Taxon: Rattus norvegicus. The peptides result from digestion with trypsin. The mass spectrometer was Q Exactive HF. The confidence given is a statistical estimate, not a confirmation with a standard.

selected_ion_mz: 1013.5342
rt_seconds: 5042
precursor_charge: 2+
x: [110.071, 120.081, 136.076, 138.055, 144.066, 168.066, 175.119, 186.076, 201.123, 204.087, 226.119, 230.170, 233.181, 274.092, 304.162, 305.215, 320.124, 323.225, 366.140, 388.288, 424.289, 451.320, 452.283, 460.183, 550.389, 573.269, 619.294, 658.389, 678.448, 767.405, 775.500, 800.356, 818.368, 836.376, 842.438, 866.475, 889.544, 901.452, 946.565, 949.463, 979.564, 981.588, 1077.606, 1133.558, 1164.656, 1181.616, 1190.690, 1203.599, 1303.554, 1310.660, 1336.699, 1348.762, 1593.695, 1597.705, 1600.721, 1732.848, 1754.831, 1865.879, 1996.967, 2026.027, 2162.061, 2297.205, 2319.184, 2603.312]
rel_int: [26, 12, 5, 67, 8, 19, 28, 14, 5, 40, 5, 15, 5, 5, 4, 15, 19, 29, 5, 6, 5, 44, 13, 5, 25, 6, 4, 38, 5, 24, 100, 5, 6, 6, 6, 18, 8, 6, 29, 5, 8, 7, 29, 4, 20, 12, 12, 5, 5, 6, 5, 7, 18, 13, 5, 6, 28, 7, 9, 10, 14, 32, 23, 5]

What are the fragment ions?
451.320 -> y1, 550.389 -> y2, 678.448 -> y3, 775.500 -> y4, 889.544 -> y5, 946.565 -> y6, 1077.606 -> y7, 1190.690 -> y8, 1348.762 -> y10, 320.124 -> b3, 836.376 -> b9, 949.463 -> b10, 818.368 -> b9-H2O, 120.081 -> imm. F, 305.215 -> tag ion

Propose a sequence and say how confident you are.
- FGDLSSASAIMGNPQVK(+304.21) (0.99)